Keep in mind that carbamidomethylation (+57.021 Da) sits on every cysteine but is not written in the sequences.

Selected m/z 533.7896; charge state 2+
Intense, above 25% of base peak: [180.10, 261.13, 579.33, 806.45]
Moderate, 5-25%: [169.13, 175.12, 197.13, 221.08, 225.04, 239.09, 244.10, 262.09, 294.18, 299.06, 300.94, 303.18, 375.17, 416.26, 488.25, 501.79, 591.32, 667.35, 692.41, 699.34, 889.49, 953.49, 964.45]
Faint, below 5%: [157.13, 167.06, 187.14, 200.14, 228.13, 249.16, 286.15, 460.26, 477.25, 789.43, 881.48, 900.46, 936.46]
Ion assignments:
y1 +R	175.12
y2 +Q	303.18
y3 +I	416.26
y4 +Y	579.33
y5 +I	692.41
y6 +N	806.45
y7 +M[+15.9949]	953.49
y7^2+	477.25
b2 +IM[+15.9949]	261.13
b3 +N	375.17
b4 +I	488.25
y2-NH3	286.15
y7-CH4SO	889.49
y7-NH3	936.46
b2-CH4SO	197.13
a4	460.26
precursor-CH4SO^2+	501.79
internal NI-CO	200.14
internal NI	228.13
internal M[+15.9949]N	262.09
Peptide: IM[+15.9949]NIYIQR - 0.99
Modifications: oxidation on M2
Chemical formula: C47H79N13O13S
Matched intensity: 63%
Bond coverage: 7 of 7
Measured neutral mass: 1065.565 Da
Residues whose order the peaks leave open: none

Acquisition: Proteins were digested with trypsin. Instrument: Q Exactive HF, HCD.